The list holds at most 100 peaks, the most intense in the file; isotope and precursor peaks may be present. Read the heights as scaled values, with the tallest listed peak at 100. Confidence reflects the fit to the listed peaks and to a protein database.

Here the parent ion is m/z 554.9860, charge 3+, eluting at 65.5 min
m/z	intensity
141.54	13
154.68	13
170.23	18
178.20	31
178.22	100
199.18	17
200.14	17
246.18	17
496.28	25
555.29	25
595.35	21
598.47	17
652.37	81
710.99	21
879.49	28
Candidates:
* LLK[GG]SVENLGVSYVK (highly likely, 90%)
Mods: a diglycine remnant of ubiquitin on K3 | Chemical formula: C75H127N19O23 | Precursor mass error: +0.6 ppm | Backbone bonds with an ion: 5 of 13 | Taxon: Homo sapiens | Observed mass: 1661.936 Da | Order not fixed by the main ion series: L1-E6, N7-L8, S11-Y12, V13-K14
Interpreted peaks: 199.18 a2, 246.18 y2, 496.28 y4, 595.35 y5, 652.37 y6, 879.49 y8

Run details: Sample from Homo sapiens. Sample details: strain: HEK293T; material: cells; genotype: mysterin RING finger and RZ finger mutant (H4014N/H4509A) overexpression; extract: K-ε-GG ubiquitin remnant peptide enrichment. For digestion, trypsin was used. Precursors were fragmented using HCD; instrument: Orbitrap Fusion Lumos.